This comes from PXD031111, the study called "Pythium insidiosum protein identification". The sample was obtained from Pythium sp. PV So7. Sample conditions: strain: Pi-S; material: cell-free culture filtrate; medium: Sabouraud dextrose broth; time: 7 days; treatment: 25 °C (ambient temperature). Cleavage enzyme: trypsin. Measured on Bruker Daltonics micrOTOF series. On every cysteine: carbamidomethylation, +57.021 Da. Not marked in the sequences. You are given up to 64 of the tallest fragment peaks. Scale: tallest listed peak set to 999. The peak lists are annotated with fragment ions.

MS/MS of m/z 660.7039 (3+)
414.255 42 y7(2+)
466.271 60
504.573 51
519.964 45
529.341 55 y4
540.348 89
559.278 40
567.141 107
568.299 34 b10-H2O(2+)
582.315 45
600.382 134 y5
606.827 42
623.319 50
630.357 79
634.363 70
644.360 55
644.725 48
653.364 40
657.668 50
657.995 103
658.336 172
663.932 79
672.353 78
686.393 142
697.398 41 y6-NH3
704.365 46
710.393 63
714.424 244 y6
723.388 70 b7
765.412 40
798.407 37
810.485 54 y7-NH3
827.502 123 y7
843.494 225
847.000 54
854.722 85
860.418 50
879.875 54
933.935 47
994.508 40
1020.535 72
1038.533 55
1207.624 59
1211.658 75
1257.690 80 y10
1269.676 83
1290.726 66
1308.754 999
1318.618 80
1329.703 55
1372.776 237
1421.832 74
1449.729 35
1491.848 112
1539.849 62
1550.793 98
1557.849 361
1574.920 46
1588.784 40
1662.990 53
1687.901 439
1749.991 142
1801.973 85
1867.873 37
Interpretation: SKPNQPAIWMLNAQILR
Match confidence: favoured
Neutral mass: 1979.090 Da